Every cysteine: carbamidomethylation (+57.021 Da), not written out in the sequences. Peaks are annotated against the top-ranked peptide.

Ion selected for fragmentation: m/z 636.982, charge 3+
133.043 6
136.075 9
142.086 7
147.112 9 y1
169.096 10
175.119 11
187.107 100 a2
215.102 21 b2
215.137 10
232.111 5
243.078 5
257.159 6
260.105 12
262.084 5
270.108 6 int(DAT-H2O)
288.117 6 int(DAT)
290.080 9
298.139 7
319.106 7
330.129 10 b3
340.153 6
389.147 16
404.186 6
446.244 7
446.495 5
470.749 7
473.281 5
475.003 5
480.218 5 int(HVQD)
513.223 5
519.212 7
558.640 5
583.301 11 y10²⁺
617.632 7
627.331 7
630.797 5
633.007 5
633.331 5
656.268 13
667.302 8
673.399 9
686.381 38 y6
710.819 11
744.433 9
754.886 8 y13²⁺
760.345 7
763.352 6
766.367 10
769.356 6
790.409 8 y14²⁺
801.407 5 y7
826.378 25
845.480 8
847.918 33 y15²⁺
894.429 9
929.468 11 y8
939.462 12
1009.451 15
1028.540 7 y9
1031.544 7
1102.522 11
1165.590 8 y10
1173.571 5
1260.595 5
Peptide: DVDATLEHVQDPQNTVK
Confidence in the match: 0.99
Modifications: none
Theoretical neutral mass: 1907.9225 Da
Bond coverage: 9 of 16
Taxon: Homo sapiens
Observed mass: 1907.924 Da
Order not shown by the fragments: D1-V2, T5-E7, P12-V16
Likely also present: VCEVCSAYLGLHDNDR, charge 3, m/z 636.62; its peaks: y1 175.12, b2 260.11, b3 389.15, y3 404.19, y4 519.21, y5 656.27, y6 769.36, y7 826.38, y8 939.46, y9 1102.52, y11 1260.60

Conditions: The sample analysed here came from Homo sapiens. The sample: strain: K562; treatment: none (nuclear proteome); extract: nuclear extract, FASP digest; method: label-free, SAX fractionation; fraction: SAX pH 8. Peptides were fragmented with HCD.